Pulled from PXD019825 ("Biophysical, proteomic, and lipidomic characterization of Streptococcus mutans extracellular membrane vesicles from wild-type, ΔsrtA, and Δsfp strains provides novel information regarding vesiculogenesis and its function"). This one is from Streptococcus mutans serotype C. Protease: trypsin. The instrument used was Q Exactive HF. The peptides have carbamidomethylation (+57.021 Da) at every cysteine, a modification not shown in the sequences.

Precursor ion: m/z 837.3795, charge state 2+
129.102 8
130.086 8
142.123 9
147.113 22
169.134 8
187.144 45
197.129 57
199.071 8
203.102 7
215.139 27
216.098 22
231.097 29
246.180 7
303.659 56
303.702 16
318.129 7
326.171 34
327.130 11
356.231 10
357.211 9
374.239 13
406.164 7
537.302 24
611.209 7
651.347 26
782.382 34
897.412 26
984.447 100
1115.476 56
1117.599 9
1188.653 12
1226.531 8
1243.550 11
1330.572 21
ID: ITESQMSDMNYQVK - very high
Modifications: none
Theoretical neutral mass: 1672.7437 Da
Precursor mass error: +0.5 ppm
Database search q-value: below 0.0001
Protein's organism: Streptococcus mutans
Observed mass: 1672.744 Da
Order taken from the database: I1-T2
Matched peaks:
m/z 129.102: y1-H2O
m/z 130.086: y1-NH3
m/z 147.113: y1
m/z 187.144: a2
m/z 197.129: b2-H2O
m/z 203.102: int TE-CO
m/z 215.139: b2
m/z 216.098: int SQ
m/z 231.097: int TE
m/z 246.180: y2
m/z 318.129: int TES
m/z 326.171: b3-H2O
m/z 356.231: y3-H2O
m/z 357.211: y3-NH3
m/z 374.239: y3
m/z 537.302: y4
m/z 651.347: y5
m/z 782.382: y6
m/z 897.412: y7
m/z 984.447: y8
m/z 1115.476: y9
m/z 1226.531: y10-NH3
m/z 1243.550: y10
m/z 1330.572: y11